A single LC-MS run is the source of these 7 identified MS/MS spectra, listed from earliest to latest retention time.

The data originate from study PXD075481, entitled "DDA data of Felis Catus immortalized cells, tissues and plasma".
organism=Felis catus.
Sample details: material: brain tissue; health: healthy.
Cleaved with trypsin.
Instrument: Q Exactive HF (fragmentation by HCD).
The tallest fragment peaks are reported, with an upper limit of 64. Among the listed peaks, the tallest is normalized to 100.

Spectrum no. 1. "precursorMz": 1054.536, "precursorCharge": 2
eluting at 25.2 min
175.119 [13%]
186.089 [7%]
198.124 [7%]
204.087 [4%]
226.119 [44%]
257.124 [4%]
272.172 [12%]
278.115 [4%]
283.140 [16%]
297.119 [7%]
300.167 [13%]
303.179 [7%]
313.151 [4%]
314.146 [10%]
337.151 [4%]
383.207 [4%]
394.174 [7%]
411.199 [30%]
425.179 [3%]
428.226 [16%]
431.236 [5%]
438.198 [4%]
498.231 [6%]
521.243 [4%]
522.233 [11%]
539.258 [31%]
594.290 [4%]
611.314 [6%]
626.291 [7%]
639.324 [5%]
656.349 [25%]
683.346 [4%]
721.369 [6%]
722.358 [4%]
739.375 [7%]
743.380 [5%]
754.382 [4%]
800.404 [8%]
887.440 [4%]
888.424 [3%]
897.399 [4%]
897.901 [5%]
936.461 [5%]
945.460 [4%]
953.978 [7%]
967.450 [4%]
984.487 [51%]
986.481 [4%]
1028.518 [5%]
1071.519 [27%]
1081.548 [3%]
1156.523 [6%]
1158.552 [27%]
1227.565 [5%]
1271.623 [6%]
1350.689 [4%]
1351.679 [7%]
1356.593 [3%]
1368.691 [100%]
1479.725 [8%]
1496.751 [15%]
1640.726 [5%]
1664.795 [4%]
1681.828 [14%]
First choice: LSPQGQQPLSSPSGSPQQQR picked at isotope +1 (0.99)
Fragment assignments: 175.119 [y1]; 303.179 [y2]; 431.236 [y3]; 656.349 [y5]; 743.380 [y6]; 800.404 [y7]; 887.440 [y8]; 984.487 [y9]; 1071.519 [y10]; 1158.552 [y11]; 1368.691 [y13]; 1496.751 [y14]; 1681.828 [y16]; 953.978 [y18++]; 611.314 [b6]; 739.375 [b7]; 639.324 [y5-NH3]; 1350.689 [y13-H2O]; 1479.725 [y14-NH3]; 1664.795 [y16-NH3]; 945.460 [y18-NH3++]; 594.290 [b6-NH3]; 721.369 [b7-H2O]; 186.089 [int(QG)]; 198.124 [int(PQ-CO)]; 226.119 [int(PQ)]; 257.124 [int(QQ)]; 283.140 [int(PQG)]; 313.151 [int(SPQ)]; 314.146 [int(QGQ)]; 411.199 [int(PQGQ)]; 539.258 [int(PQGQQ)]

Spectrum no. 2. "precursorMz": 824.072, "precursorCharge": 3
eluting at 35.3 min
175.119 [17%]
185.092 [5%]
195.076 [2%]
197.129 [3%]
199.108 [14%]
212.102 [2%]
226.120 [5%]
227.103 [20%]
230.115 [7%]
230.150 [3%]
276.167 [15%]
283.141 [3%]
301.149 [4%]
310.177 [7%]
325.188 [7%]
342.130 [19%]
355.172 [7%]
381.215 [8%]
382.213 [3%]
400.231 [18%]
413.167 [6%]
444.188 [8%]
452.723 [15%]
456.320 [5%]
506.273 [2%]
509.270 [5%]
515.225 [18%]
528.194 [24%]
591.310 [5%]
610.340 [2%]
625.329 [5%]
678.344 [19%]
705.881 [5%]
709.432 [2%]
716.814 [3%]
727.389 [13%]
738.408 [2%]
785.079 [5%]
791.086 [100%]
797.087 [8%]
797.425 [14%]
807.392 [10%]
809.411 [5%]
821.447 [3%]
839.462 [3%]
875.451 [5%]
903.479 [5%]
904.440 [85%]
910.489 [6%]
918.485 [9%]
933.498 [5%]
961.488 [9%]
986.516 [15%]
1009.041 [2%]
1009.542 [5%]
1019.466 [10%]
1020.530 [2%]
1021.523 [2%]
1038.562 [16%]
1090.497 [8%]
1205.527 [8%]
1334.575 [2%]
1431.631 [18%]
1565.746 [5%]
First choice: KTPSPVQTAQPEDADPESSVETR picked at isotope +1 (0.99)
Fragment assignments: 175.119 [y1]; 276.167 [y2]; 591.310 [y5]; 678.344 [y6]; 807.392 [y7]; 904.440 [y8]; 452.723 [y8++]; 1019.466 [y9]; 1090.497 [y10]; 1205.527 [y11]; 1334.575 [y12]; 1431.631 [y13]; 230.150 [b2]; 738.408 [b7]; 839.462 [b8]; 1038.562 [b10]; 1565.746 [b15]; 310.177 [b3-NH3]; 199.108 [b4-NH3++]; 821.447 [b8-H2O]; 1021.523 [b10-NH3]; 185.092 [int(PS)]; 197.129 [int(PV)]; 212.102 [int(QT-H2O)]; 226.120 [int(QP)]; 227.103 [int(PE)]; 230.115 [int(QT)]; 283.141 [int(QTA-H2O)]; 301.149 [int(QTA)]; 325.188 [int(PVQ)]; 342.130 [int(PED)]; 381.215 [int(PSPV)]; 413.167 [int(PEDA)]; 509.270 [int(PSPVQ)]; 528.194 [int(PEDAD)]; 625.329 [int(PVQTAQ)]

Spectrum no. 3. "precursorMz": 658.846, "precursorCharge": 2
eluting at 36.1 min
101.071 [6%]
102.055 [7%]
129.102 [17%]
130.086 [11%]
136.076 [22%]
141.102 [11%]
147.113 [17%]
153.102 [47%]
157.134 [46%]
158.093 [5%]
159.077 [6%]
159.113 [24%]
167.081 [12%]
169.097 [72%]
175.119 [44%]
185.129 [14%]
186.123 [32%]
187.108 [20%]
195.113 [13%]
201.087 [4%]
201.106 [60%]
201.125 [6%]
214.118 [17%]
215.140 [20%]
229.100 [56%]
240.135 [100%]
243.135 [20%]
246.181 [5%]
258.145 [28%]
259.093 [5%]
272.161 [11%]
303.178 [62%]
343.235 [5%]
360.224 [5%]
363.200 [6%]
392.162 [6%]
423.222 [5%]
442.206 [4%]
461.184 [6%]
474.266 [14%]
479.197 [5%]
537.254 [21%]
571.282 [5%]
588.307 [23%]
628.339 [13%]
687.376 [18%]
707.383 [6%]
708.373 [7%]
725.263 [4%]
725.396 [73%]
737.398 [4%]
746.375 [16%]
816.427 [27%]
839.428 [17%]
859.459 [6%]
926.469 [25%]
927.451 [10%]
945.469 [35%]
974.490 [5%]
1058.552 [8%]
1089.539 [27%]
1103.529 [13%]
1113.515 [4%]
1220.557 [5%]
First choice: VSAIEEVNNNVK picked at isotope +1 (0.99)
Fragment assignments: 147.113 [y1]; 246.181 [y2]; 360.224 [y3]; 474.266 [y4]; 588.307 [y5]; 687.376 [y6]; 816.427 [y7]; 945.469 [y8]; 1058.552 [y9]; 187.108 [b2]; 258.145 [b3]; 129.102 [y1-H2O]; 130.086 [y1-NH3]; 571.282 [y5-NH3]; 927.451 [y8-H2O]; 169.097 [b2-H2O]; 240.135 [b3-H2O]; 159.113 [a2]; 272.161 [int(SAI)]; 442.206 [int(VNNN)]; 102.055 [immonium E]

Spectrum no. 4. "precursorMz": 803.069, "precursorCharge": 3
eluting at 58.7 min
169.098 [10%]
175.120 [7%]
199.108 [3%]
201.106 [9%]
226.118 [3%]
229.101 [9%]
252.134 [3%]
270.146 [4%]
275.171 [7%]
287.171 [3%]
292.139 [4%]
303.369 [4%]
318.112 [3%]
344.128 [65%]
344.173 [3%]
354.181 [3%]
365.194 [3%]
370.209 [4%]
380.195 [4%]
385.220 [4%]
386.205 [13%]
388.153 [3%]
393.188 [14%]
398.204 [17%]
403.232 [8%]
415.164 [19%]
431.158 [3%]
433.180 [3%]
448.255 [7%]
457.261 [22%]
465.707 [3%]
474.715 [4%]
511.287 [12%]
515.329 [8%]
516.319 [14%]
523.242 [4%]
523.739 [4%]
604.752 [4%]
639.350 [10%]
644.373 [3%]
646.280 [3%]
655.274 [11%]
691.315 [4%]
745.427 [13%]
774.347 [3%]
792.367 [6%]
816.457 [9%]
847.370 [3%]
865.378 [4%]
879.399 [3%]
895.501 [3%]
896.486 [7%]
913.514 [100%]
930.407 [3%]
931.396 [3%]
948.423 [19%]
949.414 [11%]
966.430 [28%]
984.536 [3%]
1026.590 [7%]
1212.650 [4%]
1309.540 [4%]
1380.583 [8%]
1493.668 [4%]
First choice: TPGHPSSQSSPMDALPATQLQQK picked at isotope +1 (0.99)
Fragment assignments: 275.171 [y2]; 403.232 [y3]; 516.319 [y4]; 644.373 [y5]; 745.427 [y6]; 816.457 [y7]; 913.514 [y8]; 457.261 [y8++]; 1026.590 [y9]; 1212.650 [y11]; 199.108 [b2]; 393.188 [b4]; 792.367 [b8]; 879.399 [b9]; 966.430 [b10]; 1309.540 [b13]; 655.274 [b13++]; 1380.583 [b14]; 1493.668 [b15]; 385.220 [y3-H2O]; 386.205 [y3-NH3]; 895.501 [y8-H2O]; 896.486 [y8-NH3]; 448.255 [y8-H2O++]; 774.347 [b8-H2O]; 948.423 [b10-H2O]; 949.414 [b10-NH3]; 474.715 [b10-H2O++]; 523.242 [b11-H2O++]; 523.739 [b11-NH3++]; 646.280 [b13-H2O++]; 365.194 [a4]; 169.098 [int(PA)]; 201.106 [int(PM-CO)]; 229.101 [int(PM)]; 252.134 [int(PAT-H2O)]; 270.146 [int(PAT)]; 292.139 [int(PGH)]; 318.112 [int(MDA)]; 344.128 [int(PMD)]; 370.209 [int(QLQ)]; 398.204 [int(PATQ)]; 415.164 [int(PMDA)]; 431.158 [int(SPMD)]; 511.287 [int(PATQL)]; 639.350 [int(PATQLQ)]

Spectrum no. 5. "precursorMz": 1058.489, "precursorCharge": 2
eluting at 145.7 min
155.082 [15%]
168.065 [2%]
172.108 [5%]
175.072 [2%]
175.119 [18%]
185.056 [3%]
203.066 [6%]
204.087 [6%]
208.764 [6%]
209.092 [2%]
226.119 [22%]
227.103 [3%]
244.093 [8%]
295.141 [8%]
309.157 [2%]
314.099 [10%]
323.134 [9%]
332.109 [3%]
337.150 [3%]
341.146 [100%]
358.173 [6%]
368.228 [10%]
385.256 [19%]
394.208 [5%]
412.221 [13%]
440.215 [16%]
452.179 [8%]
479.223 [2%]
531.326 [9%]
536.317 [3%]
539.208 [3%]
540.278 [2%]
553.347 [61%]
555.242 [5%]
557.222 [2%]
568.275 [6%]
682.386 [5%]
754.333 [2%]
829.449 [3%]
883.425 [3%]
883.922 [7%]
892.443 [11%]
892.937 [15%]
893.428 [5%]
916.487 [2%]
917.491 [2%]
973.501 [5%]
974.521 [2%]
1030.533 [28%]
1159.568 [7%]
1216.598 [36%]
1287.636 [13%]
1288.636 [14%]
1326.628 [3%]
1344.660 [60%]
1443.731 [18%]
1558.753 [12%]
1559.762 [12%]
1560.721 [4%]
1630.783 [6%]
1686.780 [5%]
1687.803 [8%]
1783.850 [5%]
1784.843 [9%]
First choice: DSEPGADVGAGEGGSFEPAPLR picked at isotope +1 (0.99)
Fragment assignments: 175.119 [y1]; 385.256 [y3]; 553.347 [y5]; 682.386 [y6]; 829.449 [y7]; 916.487 [y8]; 973.501 [y9]; 1030.533 [y10]; 1159.568 [y11]; 1216.598 [y12]; 1287.636 [y13]; 1344.660 [y14]; 1443.731 [y15]; 1558.753 [y16]; 1686.780 [y18]; 1783.850 [y19]; 892.443 [y19++]; 203.066 [b2]; 332.109 [b3]; 557.222 [b6]; 368.228 [y3-NH3]; 536.317 [y5-NH3]; 1326.628 [y14-H2O]; 883.425 [y19-H2O++]; 883.922 [y19-NH3++]; 185.056 [b2-H2O]; 314.099 [b3-H2O]; 539.208 [b6-H2O]; 175.072 [a2]; 155.082 [int(PG)]; 209.092 [int(EP-H2O)]; 226.119 [int(PGA)]; 227.103 [int(EP)]; 244.093 [int(GAD)]; 341.146 [int(PGAD)]; 440.215 [int(PGADV)]; 892.937 [y19++ isotope]; 917.491 [y8 isotope]; 1288.636 [y13 isotope]; 1559.762 [y16 isotope]; 1784.843 [y19 isotope]

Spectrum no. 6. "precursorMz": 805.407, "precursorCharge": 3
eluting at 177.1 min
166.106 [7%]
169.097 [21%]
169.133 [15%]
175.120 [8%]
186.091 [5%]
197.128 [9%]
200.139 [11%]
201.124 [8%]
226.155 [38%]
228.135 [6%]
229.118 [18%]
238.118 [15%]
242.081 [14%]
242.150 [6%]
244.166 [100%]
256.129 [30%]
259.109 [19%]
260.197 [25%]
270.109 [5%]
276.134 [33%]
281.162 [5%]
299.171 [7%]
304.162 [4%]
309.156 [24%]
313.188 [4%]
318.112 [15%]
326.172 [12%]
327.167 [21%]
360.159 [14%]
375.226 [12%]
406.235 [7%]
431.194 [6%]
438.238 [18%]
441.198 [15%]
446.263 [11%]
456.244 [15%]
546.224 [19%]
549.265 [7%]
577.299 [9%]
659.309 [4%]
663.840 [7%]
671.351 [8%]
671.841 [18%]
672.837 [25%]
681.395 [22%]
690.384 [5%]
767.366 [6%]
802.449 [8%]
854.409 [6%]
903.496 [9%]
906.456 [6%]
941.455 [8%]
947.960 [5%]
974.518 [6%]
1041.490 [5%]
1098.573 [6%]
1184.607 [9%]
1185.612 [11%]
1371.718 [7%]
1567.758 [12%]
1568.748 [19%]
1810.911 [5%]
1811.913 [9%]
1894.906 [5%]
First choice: FQPASAPVEDSVSSTVEPKPDPK picked at isotope +2 (0.90)
Fragment assignments: 244.166 [y2]; 456.244 [y4]; 681.395 [y6]; 1184.607 [y11]; 1810.911 [y17]; 276.134 [b2]; 226.155 [y2-H2O]; 438.238 [y4-H2O]; 259.109 [b2-NH3]; 238.118 [int(PAS-H2O)]; 256.129 [int(PAS)]; 326.172 [int(PVE)]; 327.167 [int(PASA)]; 441.198 [int(PVED)]; 1185.612 [y11 isotope]; 1811.913 [y17 isotope]

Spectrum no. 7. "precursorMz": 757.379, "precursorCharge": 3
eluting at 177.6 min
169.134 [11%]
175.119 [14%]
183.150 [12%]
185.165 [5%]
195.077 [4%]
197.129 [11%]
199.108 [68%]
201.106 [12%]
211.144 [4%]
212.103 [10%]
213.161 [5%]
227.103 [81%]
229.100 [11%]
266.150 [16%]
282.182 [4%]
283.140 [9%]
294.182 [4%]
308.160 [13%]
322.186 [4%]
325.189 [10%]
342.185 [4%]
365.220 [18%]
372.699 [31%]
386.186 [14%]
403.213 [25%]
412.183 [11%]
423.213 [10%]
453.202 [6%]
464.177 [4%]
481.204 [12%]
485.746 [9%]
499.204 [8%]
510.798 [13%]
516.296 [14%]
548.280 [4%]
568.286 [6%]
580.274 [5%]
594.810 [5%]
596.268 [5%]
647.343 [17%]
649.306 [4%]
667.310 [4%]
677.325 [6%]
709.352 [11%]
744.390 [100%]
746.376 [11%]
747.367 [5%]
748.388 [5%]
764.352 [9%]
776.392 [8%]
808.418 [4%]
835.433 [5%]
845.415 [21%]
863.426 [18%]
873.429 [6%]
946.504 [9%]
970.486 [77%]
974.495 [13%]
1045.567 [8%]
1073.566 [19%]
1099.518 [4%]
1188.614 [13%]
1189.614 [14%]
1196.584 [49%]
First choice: VPPAPGQESPIPEPEPMLPMR picked at isotope +1 (0.99)
Fragment assignments: 175.119 [y1]; 403.213 [y3]; 516.296 [y4]; 744.390 [y6]; 372.699 [y6++]; 873.429 [y7]; 970.486 [y8]; 485.746 [y8++]; 1099.518 [y9]; 1196.584 [y10]; 197.129 [b2]; 294.182 [b3]; 365.220 [b4]; 647.343 [b7]; 776.392 [b8]; 863.426 [b9]; 1073.566 [b11]; 386.186 [y3-NH3]; 845.415 [b9-H2O]; 169.134 [a2]; 835.433 [a9]; 1045.567 [a11]; 183.150 [int(PI-CO)]; 199.108 [int(PE-CO)]; 201.106 [int(PM-CO)]; 211.144 [int(PI)]; 227.103 [int(PE)]; 229.100 [int(PM)]; 266.150 [int(PPA)]; 283.140 [int(PGQ)]; 342.185 [int(PML)]; 412.183 [int(PGQE)]; 453.202 [int(PEPE)]; 548.280 [int(PPAPGQ)]; 580.274 [int(PAPGQE)]; 596.268 [int(PGQESP)]